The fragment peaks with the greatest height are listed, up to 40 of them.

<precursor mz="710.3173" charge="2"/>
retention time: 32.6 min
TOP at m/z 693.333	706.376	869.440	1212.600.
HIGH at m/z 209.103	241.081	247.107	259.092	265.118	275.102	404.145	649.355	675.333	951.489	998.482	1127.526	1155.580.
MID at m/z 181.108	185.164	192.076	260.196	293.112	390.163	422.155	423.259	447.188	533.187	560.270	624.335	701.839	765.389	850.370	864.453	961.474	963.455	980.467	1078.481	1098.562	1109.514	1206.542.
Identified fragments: internal EE-H2O = 241.081, internal EE = 259.092, y2+ = 260.196, a2+ = 265.118, b2-H2O+ = 275.102, b2+ = 293.112, internal PEY = 390.163, b3-H2O+ = 404.145, b3+ = 422.155, y3+ = 423.259, internal EYGP = 447.188, b4-H2O+ = 533.187, y5+ = 649.355, y6+ = 706.376, y7+ = 869.440, y8-H2O+ = 980.467, y8+ = 998.482, y9-H2O+ = 1109.514, y9+ = 1127.526
Peptide: EYEEYGPEYIK - very high
Modified residues: none
Formula: C66H90N12O23
Matched intensity: 49%
Bonds covered: 7 of 10
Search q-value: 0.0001
Taxon: Saccharomyces cerevisiae
Order not fixed by the main ion series: E1-Y2, P7-E8, I10-K11

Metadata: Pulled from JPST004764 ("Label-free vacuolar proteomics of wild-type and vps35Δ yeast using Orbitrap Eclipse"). Source organism: Saccharomyces cerevisiae. Sample details: strain: BY4741; material: isolated vacuoles; genotype: vps35 deletion; time: stationary phase. The protease here was trypsin. The measurements used Orbitrap Eclipse as the mass spectrometer and HCD for fragmentation.